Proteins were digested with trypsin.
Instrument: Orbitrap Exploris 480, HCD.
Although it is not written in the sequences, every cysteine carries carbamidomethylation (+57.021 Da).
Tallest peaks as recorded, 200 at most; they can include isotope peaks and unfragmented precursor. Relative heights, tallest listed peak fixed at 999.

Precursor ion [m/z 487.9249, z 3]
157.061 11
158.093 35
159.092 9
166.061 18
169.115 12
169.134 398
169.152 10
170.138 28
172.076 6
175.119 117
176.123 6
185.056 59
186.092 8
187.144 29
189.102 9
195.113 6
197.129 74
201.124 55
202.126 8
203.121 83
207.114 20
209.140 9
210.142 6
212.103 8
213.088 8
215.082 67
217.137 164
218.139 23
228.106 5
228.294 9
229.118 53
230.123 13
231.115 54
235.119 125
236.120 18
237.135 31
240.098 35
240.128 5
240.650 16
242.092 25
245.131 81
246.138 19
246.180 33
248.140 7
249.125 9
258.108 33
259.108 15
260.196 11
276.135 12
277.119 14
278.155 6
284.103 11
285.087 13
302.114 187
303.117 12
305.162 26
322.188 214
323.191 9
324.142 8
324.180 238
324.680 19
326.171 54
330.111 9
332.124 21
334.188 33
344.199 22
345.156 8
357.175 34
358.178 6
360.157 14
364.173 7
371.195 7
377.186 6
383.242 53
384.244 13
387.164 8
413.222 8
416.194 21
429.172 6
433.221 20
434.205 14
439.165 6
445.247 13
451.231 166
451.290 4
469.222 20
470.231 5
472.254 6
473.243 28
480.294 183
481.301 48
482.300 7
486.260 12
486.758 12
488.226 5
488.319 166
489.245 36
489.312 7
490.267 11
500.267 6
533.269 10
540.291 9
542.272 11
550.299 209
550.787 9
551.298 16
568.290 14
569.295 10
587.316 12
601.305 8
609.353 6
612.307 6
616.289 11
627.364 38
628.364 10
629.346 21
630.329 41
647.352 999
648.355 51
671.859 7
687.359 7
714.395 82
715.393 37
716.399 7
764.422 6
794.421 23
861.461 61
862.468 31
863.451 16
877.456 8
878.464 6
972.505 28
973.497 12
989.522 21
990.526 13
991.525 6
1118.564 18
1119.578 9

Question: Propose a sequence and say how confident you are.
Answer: {"LMVEQFSFPHVK": 0.99}

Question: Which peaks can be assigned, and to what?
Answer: 246.18: y2 +VK, 383.24: y3 +H, 480.29: y4 +P, 240.65: y4(2+), 627.36: y5 +F, 714.40: y6 +S, 861.46: y7 +F, 989.52: y8 +Q, 1118.56: y9 +E, 245.13: b2 +LM, 344.20: b3 +V, 473.24: b4 +E, 601.31: b5 +Q, 486.26: y8-18(2+), 217.14: a2, 445.25: a4, 218.14: a2 isotope, 246.14: b2 isotope, 384.24: y3 isotope, 481.30: y4 isotope, 482.30: y4 2nd isotope, 486.76: y8-18(2+) isotope, 628.36: y5 isotope, 715.39: y6 isotope, 716.40: y6 2nd isotope, 862.47: y7 isotope, 990.53: y8 isotope, 991.53: y8 2nd isotope

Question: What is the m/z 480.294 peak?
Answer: Peak at m/z 480.294, assigned y4: the last 4 residues (PHVK), charge 1+.

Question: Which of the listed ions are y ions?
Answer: y2, y3, y4, y5, y6, y7, y8 and y9.